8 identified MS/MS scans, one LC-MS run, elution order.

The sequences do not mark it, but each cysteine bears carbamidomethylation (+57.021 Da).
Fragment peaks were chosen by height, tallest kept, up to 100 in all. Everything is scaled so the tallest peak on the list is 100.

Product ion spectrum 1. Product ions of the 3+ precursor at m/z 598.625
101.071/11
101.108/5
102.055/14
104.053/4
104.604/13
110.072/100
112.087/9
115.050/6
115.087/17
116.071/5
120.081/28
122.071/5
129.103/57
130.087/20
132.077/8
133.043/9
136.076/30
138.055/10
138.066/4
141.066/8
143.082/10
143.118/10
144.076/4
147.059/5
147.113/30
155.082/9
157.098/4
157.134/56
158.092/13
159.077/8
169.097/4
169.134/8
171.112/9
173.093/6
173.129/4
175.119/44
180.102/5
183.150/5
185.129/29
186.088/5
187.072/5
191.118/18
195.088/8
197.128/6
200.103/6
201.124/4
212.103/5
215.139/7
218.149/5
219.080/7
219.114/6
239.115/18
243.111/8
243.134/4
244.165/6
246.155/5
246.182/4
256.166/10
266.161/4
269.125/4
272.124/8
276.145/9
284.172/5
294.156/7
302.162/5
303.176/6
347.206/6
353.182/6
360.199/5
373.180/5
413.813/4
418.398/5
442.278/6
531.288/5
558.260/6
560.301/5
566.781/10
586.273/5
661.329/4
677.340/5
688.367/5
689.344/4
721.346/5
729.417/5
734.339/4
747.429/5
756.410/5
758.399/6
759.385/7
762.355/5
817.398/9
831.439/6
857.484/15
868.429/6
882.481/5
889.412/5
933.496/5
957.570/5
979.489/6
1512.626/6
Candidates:
1. AIAADGTCTGEHGVGLHK	0.90
Assignments: 101.108: immonium K, 102.055: immonium E, 110.072: immonium H, 129.103: y(1)-H2O, 130.087: y(1)-NH3, 133.043: immonium C(cam), 147.113: y(1), 157.134: a(2), 185.129: b(2), 256.166: b(3), 266.161: y(2)-H2O, 284.172: y(2), 294.156: HGV internal, 734.339: y(14)++, 747.429: y(7), 933.496: y(9)

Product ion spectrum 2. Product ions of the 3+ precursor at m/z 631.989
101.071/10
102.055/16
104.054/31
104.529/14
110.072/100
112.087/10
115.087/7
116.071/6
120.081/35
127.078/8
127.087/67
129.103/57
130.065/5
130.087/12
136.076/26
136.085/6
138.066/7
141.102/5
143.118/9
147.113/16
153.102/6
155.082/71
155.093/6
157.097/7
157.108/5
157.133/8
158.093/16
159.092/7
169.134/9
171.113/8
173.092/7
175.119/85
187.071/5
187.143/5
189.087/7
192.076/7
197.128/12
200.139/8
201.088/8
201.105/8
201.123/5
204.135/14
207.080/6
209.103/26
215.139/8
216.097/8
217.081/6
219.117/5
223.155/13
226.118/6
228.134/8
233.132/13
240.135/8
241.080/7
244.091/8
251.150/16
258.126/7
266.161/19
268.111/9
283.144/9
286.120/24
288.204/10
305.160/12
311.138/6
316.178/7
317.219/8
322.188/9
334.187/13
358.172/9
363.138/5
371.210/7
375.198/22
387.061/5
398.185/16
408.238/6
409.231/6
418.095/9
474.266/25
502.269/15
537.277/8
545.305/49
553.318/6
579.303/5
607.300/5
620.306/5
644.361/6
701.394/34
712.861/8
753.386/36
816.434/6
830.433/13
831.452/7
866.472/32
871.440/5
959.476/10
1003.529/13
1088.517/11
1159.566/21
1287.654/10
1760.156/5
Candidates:
1. GPMLAHKAEEEGVAVAER	0.99
Assignments: 102.055: immonium E, 104.054: immonium M, 110.072: immonium H, 112.087: immonium R-NH3, 127.087: a(2), 129.103: GV-CO internal, 143.118: VA-CO internal, 155.082: b(2), 157.097: GV internal, 157.108: y(1)-H2O, 158.093: y(1)-NH3, 171.113: VA internal, 173.092: AE-CO internal, 175.119: y(1), 187.071: EG internal, 200.139: KA internal, 201.088: AE internal, 209.103: AH internal, 228.134: GVA internal, 258.126: a(3), 266.161: HK internal, 268.111: b(3)-H2O, 286.120: b(3), 322.188: LAH internal, 358.172: y(3)-NH3, 375.198: y(3), 408.238: AHKA internal, 474.266: y(4), 545.305: y(5), 579.303: a(6), 607.300: b(6), 644.361: y(6), 701.394: y(7), 712.861: y(13)++, 830.433: y(8), 959.476: y(9), 1088.517: y(10), 1159.566: y(11), 1287.654: y(12)

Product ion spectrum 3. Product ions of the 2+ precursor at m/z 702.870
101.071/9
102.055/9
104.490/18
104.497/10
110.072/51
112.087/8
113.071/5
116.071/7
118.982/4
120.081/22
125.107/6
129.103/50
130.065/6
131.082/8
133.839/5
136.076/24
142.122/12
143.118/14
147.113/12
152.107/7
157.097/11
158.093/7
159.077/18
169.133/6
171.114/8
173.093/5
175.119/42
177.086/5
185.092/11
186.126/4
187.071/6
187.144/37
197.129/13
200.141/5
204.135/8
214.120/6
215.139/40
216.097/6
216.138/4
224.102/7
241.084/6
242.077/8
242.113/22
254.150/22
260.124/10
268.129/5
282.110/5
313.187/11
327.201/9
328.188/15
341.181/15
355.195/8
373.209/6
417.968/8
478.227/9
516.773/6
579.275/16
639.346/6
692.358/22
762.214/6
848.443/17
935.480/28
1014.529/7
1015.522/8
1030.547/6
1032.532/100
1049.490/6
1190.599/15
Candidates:
1. LTGTPSGVITSSER	0.99
Assignments: 102.055: immonium E, 112.087: immonium R-NH3, 129.103: GV-CO internal, 131.082: TG-CO internal, 157.097: GV internal, 158.093: y(1)-NH3, 159.077: TG internal, 175.119: y(1), 185.092: PS internal, 187.144: a(2), 197.129: b(2)-H2O, 215.139: b(2), 224.102: PSG-H2O internal, 242.113: PSG internal, 254.150: b(3)-H2O, 260.124: TGT internal, 341.181: PSGV internal, 355.195: b(4)-H2O, 373.209: b(4), 478.227: y(4), 516.773: y(10)++, 579.275: y(5), 692.358: y(6), 848.443: y(8), 935.480: y(9), 1032.532: y(10), 1190.599: y(12)

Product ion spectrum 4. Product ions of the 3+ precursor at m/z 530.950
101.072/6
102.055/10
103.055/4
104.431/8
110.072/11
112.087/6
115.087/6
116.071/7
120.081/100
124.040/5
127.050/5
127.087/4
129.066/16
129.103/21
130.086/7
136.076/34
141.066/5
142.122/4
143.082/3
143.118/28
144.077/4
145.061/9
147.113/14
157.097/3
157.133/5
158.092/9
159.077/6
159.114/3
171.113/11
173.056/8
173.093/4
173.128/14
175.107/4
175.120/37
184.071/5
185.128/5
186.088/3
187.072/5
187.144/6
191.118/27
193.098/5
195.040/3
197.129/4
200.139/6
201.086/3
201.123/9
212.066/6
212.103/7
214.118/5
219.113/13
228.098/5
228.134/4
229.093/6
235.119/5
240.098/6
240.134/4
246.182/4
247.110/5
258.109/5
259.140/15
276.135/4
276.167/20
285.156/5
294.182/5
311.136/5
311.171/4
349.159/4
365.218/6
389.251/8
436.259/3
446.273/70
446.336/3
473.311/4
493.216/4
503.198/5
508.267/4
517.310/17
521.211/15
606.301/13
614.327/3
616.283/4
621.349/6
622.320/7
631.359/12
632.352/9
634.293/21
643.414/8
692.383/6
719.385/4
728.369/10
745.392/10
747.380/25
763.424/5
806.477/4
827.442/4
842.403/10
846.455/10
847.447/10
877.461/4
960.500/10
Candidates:
1. DGGGPHILVNNAGITR	0.99
Assignments: 110.072: immonium H, 112.087: immonium R-NH3, 145.061: a(2), 158.092: y(1)-NH3, 173.056: b(2), 175.120: y(1), 212.066: b(3)-H2O, 212.103: GGP internal, 259.140: y(2)-NH3, 276.167: y(2), 389.251: y(3), 446.273: y(4), 493.216: a(6), 503.198: b(6)-H2O, 517.310: y(5), 521.211: b(6), 606.301: a(7), 614.327: y(6)-NH3, 616.283: b(7)-H2O, 631.359: y(6), 634.293: b(7), 719.385: a(8), 728.369: y(7)-NH3, 745.392: y(7), 747.380: b(8), 827.442: y(8)-NH3, 846.455: b(9), 960.500: b(10)

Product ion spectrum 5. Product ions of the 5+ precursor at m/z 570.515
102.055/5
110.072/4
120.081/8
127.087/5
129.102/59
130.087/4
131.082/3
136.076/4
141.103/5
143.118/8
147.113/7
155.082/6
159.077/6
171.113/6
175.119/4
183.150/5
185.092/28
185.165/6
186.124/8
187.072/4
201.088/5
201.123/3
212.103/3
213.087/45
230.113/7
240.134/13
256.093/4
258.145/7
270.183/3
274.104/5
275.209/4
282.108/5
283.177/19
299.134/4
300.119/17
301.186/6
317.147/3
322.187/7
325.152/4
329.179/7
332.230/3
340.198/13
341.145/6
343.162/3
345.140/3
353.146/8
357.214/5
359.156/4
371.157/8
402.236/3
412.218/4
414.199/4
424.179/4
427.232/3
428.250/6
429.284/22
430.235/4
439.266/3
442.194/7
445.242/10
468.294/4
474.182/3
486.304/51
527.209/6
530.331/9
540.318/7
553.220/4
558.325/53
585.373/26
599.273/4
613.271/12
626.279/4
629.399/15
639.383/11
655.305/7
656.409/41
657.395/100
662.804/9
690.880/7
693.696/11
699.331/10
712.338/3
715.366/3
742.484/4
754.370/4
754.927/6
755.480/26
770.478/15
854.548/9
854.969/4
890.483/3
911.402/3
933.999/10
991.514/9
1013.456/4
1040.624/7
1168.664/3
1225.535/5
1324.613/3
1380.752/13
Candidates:
1. KTASGIVIPDSAAEKPDQGEVVAVGPGKK	0.99
Assignments: 102.055: immonium E, 127.087: GP-CO internal, 129.102: y(1)-H2O, 130.087: y(1)-NH3, 131.082: AS-CO internal, 143.118: GI-CO internal, 147.113: y(1), 155.082: GP internal, 159.077: AS internal, 171.113: GI internal, 185.092: PD-CO internal, 186.124: GK internal, 187.072: GE internal, 201.088: AE internal, 212.103: GPG internal, 213.087: PD internal, 230.113: SAA internal, 240.134: EK-H2O internal, 256.093: DSA-H2O internal, 258.145: EK internal, 270.183: GIV internal, 274.104: DSA internal, 275.209: y(2), 282.108: PDS-H2O internal, 283.177: b(3)-H2O, 300.119: PDS internal, 301.186: b(3), 317.147: TASG internal, 332.230: y(3), 340.198: GPGK internal, 341.145: PDQ internal, 345.140: DSAA internal, 357.214: SGIV internal, 359.156: SAAE internal, 371.157: PDSA internal, 414.199: QGEV internal, 427.232: b(5)-H2O, 429.284: y(4), 442.194: PDSAA internal, 445.242: b(5), 486.304: y(5), 527.209: PDQGE internal, 530.331: a(6), 540.318: b(6)-H2O, 558.325: b(6), 585.373: y(6), 626.279: PDQGEV internal, 629.399: a(7), 639.383: b(7)-H2O, 656.409: y(7), 657.395: b(7), 690.880: y(14)++, 693.696: y(21)+++, 742.484: a(8), 754.927: y(15)++, 755.480: y(8), 770.478: b(8), 854.548: y(9), 854.969: y(17)++, 890.483: y(18)++, 933.999: y(19)++, 991.514: y(20)++, 1168.664: y(12), 1380.752: y(14)

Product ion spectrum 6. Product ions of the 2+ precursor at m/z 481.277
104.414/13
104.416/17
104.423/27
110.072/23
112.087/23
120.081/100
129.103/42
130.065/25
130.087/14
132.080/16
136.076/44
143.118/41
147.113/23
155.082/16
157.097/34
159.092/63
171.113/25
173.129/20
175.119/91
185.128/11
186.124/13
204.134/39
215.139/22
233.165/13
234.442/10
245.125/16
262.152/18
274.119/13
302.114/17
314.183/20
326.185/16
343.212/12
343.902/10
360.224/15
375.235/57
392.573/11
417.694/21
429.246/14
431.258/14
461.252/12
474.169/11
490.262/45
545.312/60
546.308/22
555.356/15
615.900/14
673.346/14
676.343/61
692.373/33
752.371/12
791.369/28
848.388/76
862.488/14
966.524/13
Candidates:
1. VGLFGGAGVGK	0.99
Assignments: 120.081: immonium F, 129.103: a(2), 130.087: y(1)-NH3, 147.113: y(1), 157.097: b(2), 186.124: y(2)-H2O, 204.134: y(2), 360.224: y(4), 431.258: y(5), 692.373: y(8)
Probable second peptide in the scan: LGDWDISR, 2+, precursor 481.24. Ions: 171.113: b(2), 175.119: y(1), 262.152: y(2), 375.235: y(3), 490.262: y(4), 676.343: y(5), 791.369: y(6), 848.388: y(7)

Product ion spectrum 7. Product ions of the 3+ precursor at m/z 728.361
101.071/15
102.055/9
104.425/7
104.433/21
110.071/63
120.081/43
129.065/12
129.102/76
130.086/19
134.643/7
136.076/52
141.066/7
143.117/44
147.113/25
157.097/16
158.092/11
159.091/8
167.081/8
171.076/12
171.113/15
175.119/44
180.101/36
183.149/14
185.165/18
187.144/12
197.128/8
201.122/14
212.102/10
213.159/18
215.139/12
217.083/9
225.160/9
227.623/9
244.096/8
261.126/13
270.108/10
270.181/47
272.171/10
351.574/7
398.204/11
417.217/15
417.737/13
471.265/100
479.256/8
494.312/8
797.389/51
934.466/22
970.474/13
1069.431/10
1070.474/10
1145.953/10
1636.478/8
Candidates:
1. GVLM[Oxidation]PGDKVSLGTDPNDPAQR	0.90
Assignments: 101.071: immonium Q, 129.102: a(2), 157.097: b(2), 158.092: y(1)-NH3, 175.119: y(1), 227.623: y(4)-NH3++, 270.108: PGD internal, 270.181: b(3), 398.204: PGDK internal, 417.217: b(4), 471.265: y(4), 797.389: y(7), 1070.474: y(10)

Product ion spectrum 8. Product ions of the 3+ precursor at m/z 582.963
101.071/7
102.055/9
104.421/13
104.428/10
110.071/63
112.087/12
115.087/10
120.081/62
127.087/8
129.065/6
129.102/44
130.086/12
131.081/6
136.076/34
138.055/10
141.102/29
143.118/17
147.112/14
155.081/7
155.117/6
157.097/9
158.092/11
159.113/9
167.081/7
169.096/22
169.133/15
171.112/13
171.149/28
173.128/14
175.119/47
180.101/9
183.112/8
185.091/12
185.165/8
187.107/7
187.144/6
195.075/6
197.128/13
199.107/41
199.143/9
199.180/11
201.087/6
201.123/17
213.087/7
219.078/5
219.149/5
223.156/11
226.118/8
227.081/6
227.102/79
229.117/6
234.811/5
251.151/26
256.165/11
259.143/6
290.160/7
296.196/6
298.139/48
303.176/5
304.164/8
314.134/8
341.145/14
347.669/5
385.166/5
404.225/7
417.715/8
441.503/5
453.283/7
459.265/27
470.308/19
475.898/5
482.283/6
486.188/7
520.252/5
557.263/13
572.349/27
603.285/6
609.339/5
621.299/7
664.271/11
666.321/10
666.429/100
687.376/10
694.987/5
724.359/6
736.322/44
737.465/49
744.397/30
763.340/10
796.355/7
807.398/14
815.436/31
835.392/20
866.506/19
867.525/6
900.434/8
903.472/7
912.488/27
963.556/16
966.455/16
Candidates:
1. HLGPDTDVPAGDIGVGAR	0.99
Assignments: 110.071: immonium H, 112.087: immonium R-NH3, 158.092: y(1)-NH3, 175.119: y(1), 223.156: a(2), 226.118: PAG internal, 251.151: b(2), 290.160: b(3)-H2O, 303.176: y(3), 314.134: PDT internal, 341.145: PAGD internal, 459.265: y(5), 520.252: b(5), 572.349: y(6), 603.285: b(6)-H2O, 621.299: b(6), 687.376: y(7), 736.322: b(7), 744.397: y(8), 807.398: a(8), 815.436: y(9), 835.392: b(8), 912.488: y(10)
Probable second peptide in the scan: ISPEAPVPVVR, 2+, precursor 582.34. Ions: 201.123: b(2), 470.308: y(4), 666.429: y(6), 737.465: y(7), 866.506: y(8), 963.556: y(9)

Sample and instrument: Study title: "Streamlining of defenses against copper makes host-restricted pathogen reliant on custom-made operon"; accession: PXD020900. The sample analysed here came from Bordetella bronchiseptica. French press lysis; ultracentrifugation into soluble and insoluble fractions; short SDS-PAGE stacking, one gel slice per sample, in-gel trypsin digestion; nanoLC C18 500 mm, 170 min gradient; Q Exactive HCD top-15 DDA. Recorded for this sample: material: cells; medium: Stainer-Scholte medium. Digest: trypsin. Instrument = Q Exactive.